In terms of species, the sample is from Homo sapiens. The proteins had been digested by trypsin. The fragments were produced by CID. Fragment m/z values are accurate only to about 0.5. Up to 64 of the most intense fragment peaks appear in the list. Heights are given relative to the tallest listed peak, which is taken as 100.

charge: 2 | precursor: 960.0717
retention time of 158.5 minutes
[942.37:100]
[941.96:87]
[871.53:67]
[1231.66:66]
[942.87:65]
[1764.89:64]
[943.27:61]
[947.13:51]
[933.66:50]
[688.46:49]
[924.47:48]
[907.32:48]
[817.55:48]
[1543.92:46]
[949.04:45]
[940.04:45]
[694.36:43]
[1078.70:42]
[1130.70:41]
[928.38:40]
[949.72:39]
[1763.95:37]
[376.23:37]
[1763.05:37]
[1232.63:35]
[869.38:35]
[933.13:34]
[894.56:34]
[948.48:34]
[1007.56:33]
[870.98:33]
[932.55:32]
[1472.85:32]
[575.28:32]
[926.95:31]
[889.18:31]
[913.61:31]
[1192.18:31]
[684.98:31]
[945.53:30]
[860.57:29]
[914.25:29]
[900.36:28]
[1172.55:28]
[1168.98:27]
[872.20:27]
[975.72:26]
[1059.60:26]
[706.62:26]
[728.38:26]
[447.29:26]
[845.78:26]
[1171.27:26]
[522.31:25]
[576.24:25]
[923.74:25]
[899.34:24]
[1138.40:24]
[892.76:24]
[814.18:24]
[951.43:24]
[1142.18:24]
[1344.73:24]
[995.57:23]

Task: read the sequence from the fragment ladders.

For precursor m/z 960.0717 and charge 2+: neutral mass 1918.129 Da.

y series, C-terminal residue first, counted from water plus a proton (19.018):
y? 728.38: +709.36 = residues left unassigned
y? 1059.60: +331.22 = residues left unassigned
y? 1130.70: +71.10 = A
y? 1231.66: +100.96 = T
y? 1344.73: +113.07 = L/I
y? 1472.85: +128.12 = Q
y? 1543.92: +71.07 = A
Gap from the last y ion to MH+: 375.22 = A with the terminal +304.21

We read the b series from the N-terminus, starting from a proton (1.007):
b1 376.23: +375.22 = A with the terminal +304.21
b2 447.29: +71.06 = A
b3 575.28: +127.99 = Q
b4 688.46: +113.18 = L/I
b6 860.57: +172.11 = maybe A + T, or D + G; order not shown
b7 1007.56: +146.99 = F
b8 1078.70: +71.14 = A

From b 1078.70, y 728.38 and the neutral mass: 113.06 = L/I

These steps get as far as [TMTpro]-AAQLTAFAL[709.36], leaving the gaps open. L stands for leucine or isoleucine, which have the same mass.

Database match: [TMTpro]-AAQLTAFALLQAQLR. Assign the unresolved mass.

709.36: LQAQLR, 709.424 by calculation
Whole peptide: calculated 1918.132 Da, measured 1918.129.

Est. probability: 99%
Peak identities: 728.38 y(6), 1059.60 y(9), 1130.70 y(10), 1231.66 y(11), 1344.73 y(12), 1472.85 y(13), 1543.92 y(14), 376.23 b(1), 447.29 b(2), 575.28 b(3), 688.46 b(4), 860.57 b(6), 1007.56 b(7), 1078.70 b(8), 951.43 precursor-18^2, 1232.63 y(11) 13C